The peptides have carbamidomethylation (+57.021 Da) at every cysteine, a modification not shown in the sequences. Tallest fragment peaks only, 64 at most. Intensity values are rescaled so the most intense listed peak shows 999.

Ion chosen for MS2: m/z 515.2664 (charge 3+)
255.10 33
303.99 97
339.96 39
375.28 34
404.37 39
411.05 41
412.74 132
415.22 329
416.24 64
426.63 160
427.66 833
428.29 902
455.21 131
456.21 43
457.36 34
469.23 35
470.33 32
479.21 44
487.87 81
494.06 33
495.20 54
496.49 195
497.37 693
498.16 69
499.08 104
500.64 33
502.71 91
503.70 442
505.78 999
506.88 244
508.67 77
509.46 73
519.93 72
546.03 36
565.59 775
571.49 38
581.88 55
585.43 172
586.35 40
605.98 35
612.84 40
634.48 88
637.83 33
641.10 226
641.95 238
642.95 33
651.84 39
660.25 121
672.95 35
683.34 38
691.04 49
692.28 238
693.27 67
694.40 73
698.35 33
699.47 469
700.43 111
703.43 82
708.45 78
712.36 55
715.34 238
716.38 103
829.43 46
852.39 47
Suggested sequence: RLNAPYHWMLDK
Conf.: 99%
Other possibilities: none found
Elemental formula: C71H106N20O17S
Monoisotopic mass: 1542.7766 Da
Share of listed intensity explained: 36%
Backbone bonds with an ion: 9 of 11
Protein's organism: Chlamydomonas reinhardtii
Peak identities: y3 (375.28), y6++ (415.22), b7++ (426.63), b10+++ (428.29), b4 (455.21), b4 isotope (456.21), y7-H2O++ (487.87), y7++ (496.49), b9++ (585.43), y10++ (637.83), b10++ (641.95), y5 (692.28), y5 isotope (693.27), y11++ (694.40), b11++ (699.47), b6 (715.34), b6 isotope (716.38), y6 (829.43), b7 (852.39)

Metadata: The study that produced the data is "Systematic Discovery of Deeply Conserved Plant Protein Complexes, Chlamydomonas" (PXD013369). The sample originates from Chlamydomonas reinhardtii. Experimental condition: run type: fraction series; strain: UTEX 2337 (cell wall-less); material: whole cells; extract: nuclear extract (CelLytic PN kit); method: size exclusion fractionation (BioSep-SEC-s4000), Orbitrap Fusion; fraction: 14. The digestion used trypsin. Fragment tolerance: 0.5 m/z.